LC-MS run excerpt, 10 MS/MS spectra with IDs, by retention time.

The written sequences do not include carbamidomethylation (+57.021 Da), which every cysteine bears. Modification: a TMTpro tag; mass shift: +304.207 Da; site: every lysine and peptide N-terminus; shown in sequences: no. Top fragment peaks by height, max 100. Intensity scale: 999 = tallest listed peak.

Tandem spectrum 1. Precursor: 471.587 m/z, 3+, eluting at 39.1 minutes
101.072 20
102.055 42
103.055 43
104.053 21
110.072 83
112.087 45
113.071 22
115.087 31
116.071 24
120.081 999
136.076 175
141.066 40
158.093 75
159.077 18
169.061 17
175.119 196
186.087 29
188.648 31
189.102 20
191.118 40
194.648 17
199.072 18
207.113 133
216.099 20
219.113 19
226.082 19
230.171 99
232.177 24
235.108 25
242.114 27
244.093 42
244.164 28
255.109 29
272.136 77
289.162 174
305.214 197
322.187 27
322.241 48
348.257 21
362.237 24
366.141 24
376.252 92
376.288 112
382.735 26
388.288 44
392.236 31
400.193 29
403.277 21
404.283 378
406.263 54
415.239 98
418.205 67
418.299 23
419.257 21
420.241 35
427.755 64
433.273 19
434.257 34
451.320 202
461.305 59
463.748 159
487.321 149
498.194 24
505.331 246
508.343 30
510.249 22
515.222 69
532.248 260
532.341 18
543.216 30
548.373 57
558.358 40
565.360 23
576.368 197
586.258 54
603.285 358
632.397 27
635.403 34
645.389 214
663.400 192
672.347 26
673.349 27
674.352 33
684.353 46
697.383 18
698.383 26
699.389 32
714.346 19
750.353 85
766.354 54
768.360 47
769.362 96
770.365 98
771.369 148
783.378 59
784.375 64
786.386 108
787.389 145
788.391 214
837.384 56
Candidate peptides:
* VTASFANENR (confidence 0.99)
Observed mass: 1411.739 Da
Cleavage: one end was not made by the enzyme
Assignments:
y_1 +R	175.119
y_2 +N	289.162
y_3 +E	418.205
y_4 +N	532.248
y_5 +A	603.285
y_6 +F	750.353
y_7 +S	837.384
b_1 +V	404.283
b_2 +T	505.331
b_3 +A	576.368
b_4 +S	663.400
y_1-NH3	158.093
y_2-NH3	272.136
y_3-H2O	400.193
y_4-NH3	515.222
y_5-NH3	586.258
b_2-H2O	487.321
b_3-H2O	558.358
b_4-H2O	645.389
a_1	376.288
a_3	548.373
a_4	635.403
internal-AS-H2O	141.066
internal-AS	159.077
internal-AN	186.087
internal-FA-CO	191.118
internal-SF-CO	207.113
internal-NE-CO	216.099
internal-FA	219.113
internal-NE-H2O	226.082
internal-SF	235.108
internal-NE	244.093
Imm-E	102.055
Imm-R-NH3	112.087
Imm-F	120.081
intact tag	305.214

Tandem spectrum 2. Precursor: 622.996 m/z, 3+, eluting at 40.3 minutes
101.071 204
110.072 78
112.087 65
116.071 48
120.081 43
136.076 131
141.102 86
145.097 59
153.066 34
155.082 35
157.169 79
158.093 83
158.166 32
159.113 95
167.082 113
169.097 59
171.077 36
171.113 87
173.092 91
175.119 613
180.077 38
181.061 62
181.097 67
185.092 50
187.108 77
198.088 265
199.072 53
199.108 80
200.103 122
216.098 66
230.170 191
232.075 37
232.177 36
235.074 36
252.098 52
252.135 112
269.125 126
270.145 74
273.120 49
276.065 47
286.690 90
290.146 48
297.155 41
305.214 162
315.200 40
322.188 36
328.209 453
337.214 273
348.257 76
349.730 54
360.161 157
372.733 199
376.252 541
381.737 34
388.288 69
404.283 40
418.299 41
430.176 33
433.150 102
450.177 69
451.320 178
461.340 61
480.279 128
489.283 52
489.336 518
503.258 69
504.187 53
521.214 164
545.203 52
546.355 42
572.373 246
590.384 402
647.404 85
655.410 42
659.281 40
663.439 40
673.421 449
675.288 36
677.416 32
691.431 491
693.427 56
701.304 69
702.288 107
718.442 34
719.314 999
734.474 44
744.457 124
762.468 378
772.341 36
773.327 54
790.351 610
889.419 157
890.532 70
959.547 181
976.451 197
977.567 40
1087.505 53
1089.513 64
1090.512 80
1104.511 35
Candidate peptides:
* AITTAQSVAPTACDR via the M+1 peak (confidence 0.99)
Observed mass: 1865.966 Da (M+1 peak)
Assignments:
y_1 +R	175.119
y_2 +D	290.146
y_3 +C	450.177
y_4 +A	521.214
y_6 +PT	719.314
y_6++	360.161
y_7 +A	790.351
y_8 +V	889.419
y_9 +S	976.451
y_10 +Q	1104.511
b_1 +A	376.252
b_2 +I	489.336
b_3 +T	590.384
b_4 +T	691.431
b_5 +A	762.468
b_6 +Q	890.532
b_7 +S	977.567
y_1-NH3	158.093
y_2-NH3	273.120
y_3-NH3	433.150
y_4-NH3	504.187
y_6-H2O	701.304
y_6-NH3	702.288
y_7-H2O	772.341
y_7-NH3	773.327
b_3-H2O	572.373
b_4-H2O	673.421
b_5-H2O	744.457
b_7-H2O	959.547
a_1	348.257
a_2	461.340
a_4	663.439
a_5	734.474
internal-AP-CO	141.102
internal-TA-CO	145.097
internal-TA-H2O	155.082
internal-SV-CO	159.113
internal-AP	169.097
internal-VA	171.113
internal-TA	173.092
internal-PT-H2O	181.097
internal-SV	187.108
internal-QS-H2O	198.088
internal-PT	199.108
internal-AQ	200.103
internal-QS	216.098
internal-AC	232.075
internal-APT-H2O	252.135
internal-APT	270.145
internal-CD	276.065
internal-PTAC	430.176
internal-PTACD	545.203
Imm-Q	101.071
Imm-R-NH3	112.087
intact tag	305.214

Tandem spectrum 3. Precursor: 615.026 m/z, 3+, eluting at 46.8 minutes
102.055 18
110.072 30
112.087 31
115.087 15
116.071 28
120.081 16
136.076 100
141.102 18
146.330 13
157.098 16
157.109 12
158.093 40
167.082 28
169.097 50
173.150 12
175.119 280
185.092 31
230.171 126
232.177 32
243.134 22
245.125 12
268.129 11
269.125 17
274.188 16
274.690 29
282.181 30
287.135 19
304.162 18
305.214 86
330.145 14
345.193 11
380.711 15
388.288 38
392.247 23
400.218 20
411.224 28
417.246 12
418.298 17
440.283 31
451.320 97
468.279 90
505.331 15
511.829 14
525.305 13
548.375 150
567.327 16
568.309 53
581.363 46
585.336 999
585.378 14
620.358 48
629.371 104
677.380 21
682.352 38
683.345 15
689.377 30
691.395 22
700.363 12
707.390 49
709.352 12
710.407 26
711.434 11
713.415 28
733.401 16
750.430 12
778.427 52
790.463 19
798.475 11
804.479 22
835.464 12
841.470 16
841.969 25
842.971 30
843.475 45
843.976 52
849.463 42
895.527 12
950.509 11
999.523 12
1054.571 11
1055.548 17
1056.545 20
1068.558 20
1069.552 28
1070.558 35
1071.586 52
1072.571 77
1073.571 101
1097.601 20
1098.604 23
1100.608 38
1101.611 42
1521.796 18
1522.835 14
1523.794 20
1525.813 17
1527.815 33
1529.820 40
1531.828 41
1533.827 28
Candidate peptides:
* YIEKDPALER via the M+1 peak (confidence 0.99)
Observed mass: 1842.056 Da (M+1 peak)
Assignments:
y_1 +R	175.119
y_2 +E	304.162
y_3 +L	417.246
y_5 +PA	585.336
y_6 +D	700.363
b_1 +Y	468.279
b_2 +I	581.363
b_3 +E	710.407
b_5++ +KD	629.371
b_7++ +PA	713.415
y_1-H2O	157.109
y_1-NH3	158.093
y_2-NH3	287.135
y_3-NH3	400.218
y_5-H2O	567.327
y_5-NH3	568.309
y_6-H2O	682.352
a_1	440.283
internal-PA-CO	141.102
internal-PA	169.097
internal-IE	243.134
internal-PAL	282.181
internal-PALE	411.224
internal-EKD	677.380
internal-IEKD	790.463
Imm-E	102.055
Imm-R-NH3	112.087
Imm-Y	136.076
intact tag	305.214

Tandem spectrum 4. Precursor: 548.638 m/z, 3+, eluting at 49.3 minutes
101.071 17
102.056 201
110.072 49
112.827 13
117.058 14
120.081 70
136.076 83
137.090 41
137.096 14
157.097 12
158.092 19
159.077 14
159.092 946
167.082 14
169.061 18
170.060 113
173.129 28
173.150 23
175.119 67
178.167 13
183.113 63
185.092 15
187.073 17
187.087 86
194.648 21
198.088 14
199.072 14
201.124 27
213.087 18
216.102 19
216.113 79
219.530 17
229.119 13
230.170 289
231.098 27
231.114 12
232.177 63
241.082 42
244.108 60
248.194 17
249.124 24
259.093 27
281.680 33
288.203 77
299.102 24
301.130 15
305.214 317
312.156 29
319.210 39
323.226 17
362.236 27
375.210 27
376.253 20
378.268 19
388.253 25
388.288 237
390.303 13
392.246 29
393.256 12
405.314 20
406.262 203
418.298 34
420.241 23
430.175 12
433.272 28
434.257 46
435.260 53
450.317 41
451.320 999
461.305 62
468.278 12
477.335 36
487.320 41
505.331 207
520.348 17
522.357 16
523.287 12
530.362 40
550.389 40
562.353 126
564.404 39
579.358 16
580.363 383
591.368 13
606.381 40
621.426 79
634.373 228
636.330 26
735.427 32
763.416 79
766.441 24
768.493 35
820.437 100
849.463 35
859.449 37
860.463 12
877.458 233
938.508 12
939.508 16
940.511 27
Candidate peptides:
* TVEEGGWEK via the M+1 peak (confidence 0.99)
Observed mass: 1642.892 Da (M+1 peak)
Assignments:
y_1 +K	451.320
y_2 +E	580.363
y_3 +W	766.441
b_1 +T	406.262
b_2 +V	505.331
b_3 +E	634.373
b_4 +E	763.416
b_5 +G	820.437
b_6 +G	877.458
y_2-H2O	562.353
y_2-H2O++	281.680
y_3-NH3++	375.210
b_2-H2O	487.320
b_6-H2O	859.449
a_1	378.268
a_2	477.335
a_3	606.381
a_6	849.463
internal-EG-CO	159.077
internal-EG-H2O	169.061
internal-EG	187.073
internal-VE-CO	201.124
internal-GW-CO	216.113
internal-VE	229.119
internal-EE-CO	231.098
internal-EE-H2O	241.082
internal-GW	244.108
internal-EE	259.093
internal-GGW	301.130
internal-EGGW	430.175
Imm-E	102.056
Imm-W	159.092
intact tag	305.214

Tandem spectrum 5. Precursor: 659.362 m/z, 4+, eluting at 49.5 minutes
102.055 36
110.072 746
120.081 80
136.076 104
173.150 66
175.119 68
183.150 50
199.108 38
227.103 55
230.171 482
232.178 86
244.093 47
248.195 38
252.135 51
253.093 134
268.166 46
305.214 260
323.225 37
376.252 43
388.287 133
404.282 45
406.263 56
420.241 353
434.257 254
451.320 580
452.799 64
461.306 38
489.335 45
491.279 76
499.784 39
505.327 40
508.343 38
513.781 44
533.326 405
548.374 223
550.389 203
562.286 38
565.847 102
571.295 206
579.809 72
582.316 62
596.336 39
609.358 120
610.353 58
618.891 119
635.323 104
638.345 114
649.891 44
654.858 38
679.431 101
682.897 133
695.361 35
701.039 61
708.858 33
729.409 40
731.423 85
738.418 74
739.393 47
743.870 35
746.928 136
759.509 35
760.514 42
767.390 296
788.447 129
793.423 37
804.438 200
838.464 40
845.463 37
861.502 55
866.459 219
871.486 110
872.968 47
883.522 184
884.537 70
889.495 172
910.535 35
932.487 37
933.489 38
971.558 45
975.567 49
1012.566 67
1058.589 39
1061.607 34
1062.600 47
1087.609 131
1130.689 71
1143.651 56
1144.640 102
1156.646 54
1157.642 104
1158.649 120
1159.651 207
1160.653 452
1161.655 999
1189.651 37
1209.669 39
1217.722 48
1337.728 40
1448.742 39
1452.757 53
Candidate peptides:
* DLPTGTHDQFSPELSRPK via the M+1 peak (confidence 0.99)
Observed mass: 2633.419 Da (M+1 peak)
Assignments:
y_1 +K	451.320
y_2 +P	548.374
y_5++ +LSR	452.799
y_7 +PE	1130.689
y_7++	565.847
y_8 +S	1217.722
y_8++	609.358
y_9++ +F	682.897
y_10++ +Q	746.928
y_11++ +D	804.438
y_12++ +H	872.968
y_12+++	582.316
y_16+++	701.039
b_1 +D	420.241
b_2 +L	533.326
b_4 +PT	731.423
b_5 +G	788.447
b_6 +T	889.495
b_7++ +H	513.781
b_8++ +D	571.295
b_9++ +Q	635.323
b_10++ +F	708.858
y_10-NH3++	738.418
b_6-H2O	871.486
b_8-H2O++	562.286
a_2	505.327
a_6	861.502
p-NH3++++	654.858
Imm-E	102.055
Imm-H	110.072
Imm-F	120.081
intact tag	305.214

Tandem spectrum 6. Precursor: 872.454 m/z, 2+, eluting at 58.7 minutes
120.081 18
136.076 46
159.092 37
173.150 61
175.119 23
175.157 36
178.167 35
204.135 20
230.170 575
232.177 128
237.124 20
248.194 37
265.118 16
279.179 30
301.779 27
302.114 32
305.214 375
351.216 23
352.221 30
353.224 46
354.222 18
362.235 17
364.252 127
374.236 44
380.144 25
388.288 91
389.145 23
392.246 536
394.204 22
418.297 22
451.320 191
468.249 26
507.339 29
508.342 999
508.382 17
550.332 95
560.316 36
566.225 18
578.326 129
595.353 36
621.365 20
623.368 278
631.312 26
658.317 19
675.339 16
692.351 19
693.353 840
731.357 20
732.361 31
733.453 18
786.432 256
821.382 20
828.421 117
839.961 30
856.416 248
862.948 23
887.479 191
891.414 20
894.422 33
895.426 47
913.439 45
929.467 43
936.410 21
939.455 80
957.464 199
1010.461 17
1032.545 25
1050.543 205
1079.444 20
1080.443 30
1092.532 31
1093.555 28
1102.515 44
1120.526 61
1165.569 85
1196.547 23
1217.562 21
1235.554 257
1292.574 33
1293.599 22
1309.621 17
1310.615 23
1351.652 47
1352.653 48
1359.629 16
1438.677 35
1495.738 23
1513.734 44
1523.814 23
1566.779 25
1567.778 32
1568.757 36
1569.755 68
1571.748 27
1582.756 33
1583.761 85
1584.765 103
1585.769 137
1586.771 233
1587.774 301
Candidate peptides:
* SWDYTYDGK via the M+1 peak (confidence 0.99)
Observed mass: 1742.893 Da (M+1 peak)
Assignments:
y_1 +K	451.320
y_2 +G	508.342
y_3 +D	623.368
y_4 +Y	786.432
y_5 +T	887.479
y_6 +Y	1050.543
y_7 +D	1165.569
y_8 +W	1351.652
b_1 +S	392.246
b_2 +W	578.326
b_3 +D	693.353
b_4 +Y	856.416
b_5 +T	957.464
b_6 +Y	1120.526
b_7 +D	1235.554
b_8 +G	1292.574
b_2-H2O	560.316
b_3-H2O	675.339
b_5-H2O	939.455
b_6-H2O	1102.515
a_1	364.252
a_2	550.332
a_4	828.421
a_5	929.467
a_6	1092.532
p-H2O++	862.948
internal-YT-CO	237.124
internal-YT	265.118
internal-WD	302.114
internal-DYT	380.144
internal-WDYT	566.225
Imm-Y	136.076
Imm-W	159.092
intact tag	305.214
y_8 M+1	1352.653

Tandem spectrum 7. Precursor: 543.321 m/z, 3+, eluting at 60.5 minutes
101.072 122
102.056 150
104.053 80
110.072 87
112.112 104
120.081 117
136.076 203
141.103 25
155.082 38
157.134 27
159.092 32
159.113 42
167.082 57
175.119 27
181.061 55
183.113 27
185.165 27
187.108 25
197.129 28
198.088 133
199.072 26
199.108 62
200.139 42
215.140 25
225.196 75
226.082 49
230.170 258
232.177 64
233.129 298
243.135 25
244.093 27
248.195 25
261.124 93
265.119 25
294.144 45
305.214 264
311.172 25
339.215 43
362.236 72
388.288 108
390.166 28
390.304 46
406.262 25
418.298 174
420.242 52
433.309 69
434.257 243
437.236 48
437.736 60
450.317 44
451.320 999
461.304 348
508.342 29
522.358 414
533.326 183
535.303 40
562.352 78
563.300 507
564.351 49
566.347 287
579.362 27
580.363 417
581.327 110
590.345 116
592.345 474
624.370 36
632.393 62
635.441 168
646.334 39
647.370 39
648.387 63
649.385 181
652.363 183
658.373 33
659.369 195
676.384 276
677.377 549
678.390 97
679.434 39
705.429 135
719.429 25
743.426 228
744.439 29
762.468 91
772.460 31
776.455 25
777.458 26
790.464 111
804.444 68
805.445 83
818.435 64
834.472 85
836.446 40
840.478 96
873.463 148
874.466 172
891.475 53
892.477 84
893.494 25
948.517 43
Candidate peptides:
* GVMIENIDK via the M+1 peak (confidence 0.99)
Observed mass: 1626.941 Da (M+1 peak)
Assignments:
y_1 +K	451.320
y_2 +D	566.347
y_3 +I	679.434
b_1 +G	362.236
b_2 +V	461.304
b_3 +M	592.345
b_4 +I	705.429
b_5 +E	834.472
b_6 +N	948.517
y_4-NH3	776.455
a_2	433.309
a_3	564.351
Imm-E	102.056
Imm-M	104.053
intact tag	305.214
y_4-NH3 M+1	777.458

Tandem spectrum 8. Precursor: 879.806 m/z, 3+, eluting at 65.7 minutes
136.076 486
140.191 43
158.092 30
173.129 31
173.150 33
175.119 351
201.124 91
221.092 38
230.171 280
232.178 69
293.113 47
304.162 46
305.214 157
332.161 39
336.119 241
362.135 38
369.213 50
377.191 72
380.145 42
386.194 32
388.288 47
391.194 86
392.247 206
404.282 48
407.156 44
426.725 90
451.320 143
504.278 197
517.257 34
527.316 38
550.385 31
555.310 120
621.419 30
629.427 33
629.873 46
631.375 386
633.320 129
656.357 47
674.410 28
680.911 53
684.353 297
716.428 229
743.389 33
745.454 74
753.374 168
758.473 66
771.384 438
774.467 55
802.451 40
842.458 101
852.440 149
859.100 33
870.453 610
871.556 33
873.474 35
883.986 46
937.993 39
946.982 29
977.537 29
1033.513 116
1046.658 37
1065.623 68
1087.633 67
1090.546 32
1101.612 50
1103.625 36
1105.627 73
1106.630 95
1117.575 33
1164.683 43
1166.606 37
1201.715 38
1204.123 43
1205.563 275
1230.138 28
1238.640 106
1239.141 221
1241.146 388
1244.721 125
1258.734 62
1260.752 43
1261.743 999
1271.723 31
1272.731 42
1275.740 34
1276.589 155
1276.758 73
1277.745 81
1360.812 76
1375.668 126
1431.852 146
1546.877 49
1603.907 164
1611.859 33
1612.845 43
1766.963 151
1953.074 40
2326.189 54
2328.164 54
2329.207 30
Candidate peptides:
* SYESVYGDAVPVKELSER via the M+1 peak (confidence 0.99)
Observed mass: 2636.396 Da (M+1 peak)
Assignments:
y_1 +R	175.119
y_2 +E	304.162
y_3 +S	391.194
y_4 +L	504.278
y_5 +E	633.320
y_6 +K	1065.623
y_7 +V	1164.683
y_8 +P	1261.743
y_8++	631.375
y_9 +V	1360.812
y_9++	680.911
y_10 +A	1431.852
y_10++	716.428
y_11 +D	1546.877
y_12 +G	1603.907
y_12++	802.451
y_13 +Y	1766.963
y_13++	883.986
y_15 +SV	1953.074
b_1 +S	392.247
b_2 +Y	555.310
b_3 +E	684.353
b_4 +S	771.384
b_5 +V	870.453
b_6 +Y	1033.513
b_7 +G	1090.546
b_8 +D	1205.563
b_10 +AV	1375.668
y_1-NH3	158.092
y_8-NH3	1244.721
b_4-H2O	753.374
b_5-H2O	852.440
a_2	527.316
a_3	656.357
a_4	743.389
a_5	842.458
p-H2O+++	873.474
internal-LS-CO	173.129
internal-LS	201.124
internal-YG	221.092
internal-YE	293.113
internal-YGD	336.119
internal-YES-H2O	362.135
internal-YES	380.145
internal-YGDA	407.156
internal-PVK	629.427
internal-PVKE	758.473
internal-PVKEL	871.556
Imm-Y	136.076
intact tag	305.214

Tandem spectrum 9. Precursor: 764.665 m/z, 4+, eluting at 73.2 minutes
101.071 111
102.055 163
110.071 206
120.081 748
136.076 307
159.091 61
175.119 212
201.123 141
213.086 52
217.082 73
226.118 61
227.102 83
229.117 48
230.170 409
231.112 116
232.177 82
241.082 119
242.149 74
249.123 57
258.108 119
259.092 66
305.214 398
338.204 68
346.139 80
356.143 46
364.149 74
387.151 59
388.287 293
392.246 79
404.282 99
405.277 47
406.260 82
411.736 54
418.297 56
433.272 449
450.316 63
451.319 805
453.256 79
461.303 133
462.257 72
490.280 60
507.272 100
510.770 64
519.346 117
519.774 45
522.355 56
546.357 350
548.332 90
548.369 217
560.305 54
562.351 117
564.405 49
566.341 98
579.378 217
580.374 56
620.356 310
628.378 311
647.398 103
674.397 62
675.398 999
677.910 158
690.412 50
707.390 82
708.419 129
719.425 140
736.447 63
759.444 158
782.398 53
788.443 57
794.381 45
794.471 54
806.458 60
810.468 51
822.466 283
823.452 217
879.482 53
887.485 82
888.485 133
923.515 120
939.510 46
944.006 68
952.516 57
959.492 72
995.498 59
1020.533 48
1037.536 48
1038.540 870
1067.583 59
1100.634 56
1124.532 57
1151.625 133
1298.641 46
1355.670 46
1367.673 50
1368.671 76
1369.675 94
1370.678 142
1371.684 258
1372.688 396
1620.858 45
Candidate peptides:
* QLEFTDIQEEYVKDEQK via the M+1 peak (confidence 0.95)
* QLEFTDIQ[Deamidated]EEYVKDEQK (confidence 0.05)
The 1 Da shift has two readings: isotope or deamidation.
Observed mass: 3054.631 Da (M+1 peak)
Assignments for the first candidate:
y_1 +K	451.319
y_2 +Q	579.378
y_3 +E	708.419
y_4 +D	823.452
y_5++ +K	628.378
y_6++ +V	677.910
y_7++ +Y	759.444
y_9++ +EE	888.485
y_10++ +Q	952.516
b_1 +Q	433.272
b_2 +L	546.357
b_3 +E	675.398
b_4 +F	822.466
b_5 +T	923.515
b_6 +D	1038.540
b_7 +I	1151.625
y_2-NH3	562.351
y_3-H2O	690.412
y_9-H2O++	879.482
y_10-NH3++	944.006
b_6-H2O	1020.533
a_1	405.277
a_3	647.398
a_4	794.471
internal-DI-CO	201.123
internal-TD	217.082
internal-DI	229.117
internal-FT-H2O	231.112
internal-EE-H2O	241.082
internal-IQ	242.149
internal-FT	249.123
internal-QE	258.108
internal-EE	259.092
internal-FTD-H2O	346.139
internal-FTD	364.149
internal-QEE	387.151
internal-KD	548.332
internal-YVKD	810.468
Imm-Q	101.071
Imm-E	102.055
Imm-F	120.081
Imm-Y	136.076
intact tag	305.214

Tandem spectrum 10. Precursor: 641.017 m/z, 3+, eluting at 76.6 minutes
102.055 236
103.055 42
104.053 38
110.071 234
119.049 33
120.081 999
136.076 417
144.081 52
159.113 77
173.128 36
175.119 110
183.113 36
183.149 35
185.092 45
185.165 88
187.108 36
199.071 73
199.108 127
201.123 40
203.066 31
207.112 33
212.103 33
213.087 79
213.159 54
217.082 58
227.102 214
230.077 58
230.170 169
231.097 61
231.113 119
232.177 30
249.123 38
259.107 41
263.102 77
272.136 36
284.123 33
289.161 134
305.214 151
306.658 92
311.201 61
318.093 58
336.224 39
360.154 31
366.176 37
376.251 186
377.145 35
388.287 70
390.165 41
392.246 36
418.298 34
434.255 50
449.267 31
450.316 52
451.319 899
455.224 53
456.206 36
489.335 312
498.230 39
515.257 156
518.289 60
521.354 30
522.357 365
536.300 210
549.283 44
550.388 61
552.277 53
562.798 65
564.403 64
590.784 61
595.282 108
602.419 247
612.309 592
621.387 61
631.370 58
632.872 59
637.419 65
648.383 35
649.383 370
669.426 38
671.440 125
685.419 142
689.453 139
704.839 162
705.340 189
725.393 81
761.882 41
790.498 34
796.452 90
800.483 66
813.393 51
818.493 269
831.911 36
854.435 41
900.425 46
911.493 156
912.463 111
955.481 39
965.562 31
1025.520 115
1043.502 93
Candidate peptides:
* AILSEFTEIPPENR via the M+1 peak (confidence 0.99)
Observed mass: 1920.029 Da (M+1 peak)
Assignments:
y_1 +R	175.119
y_2 +N	289.161
y_4 +PE	515.257
y_5 +P	612.309
y_5++	306.658
y_6 +I	725.393
y_7 +E	854.435
y_8 +T	955.481
b_1 +A	376.251
b_2 +I	489.335
b_3 +L	602.419
b_4 +S	689.453
b_5 +E	818.493
b_6 +F	965.562
y_2-NH3	272.136
y_4-NH3	498.230
y_5-NH3	595.282
b_4-H2O	671.440
b_5-H2O	800.483
a_5	790.498
Imm-E	102.055
Imm-F	120.081
intact tag	305.214

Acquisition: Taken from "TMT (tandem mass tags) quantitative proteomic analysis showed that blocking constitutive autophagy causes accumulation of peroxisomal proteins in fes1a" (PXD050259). Taxonomy: Arabidopsis thaliana. Sample details: material: seedlings; medium: MS solid medium. For digestion, trypsin was used. Fragmentation was carried out by HCD, with Q Exactive HF as the instrument.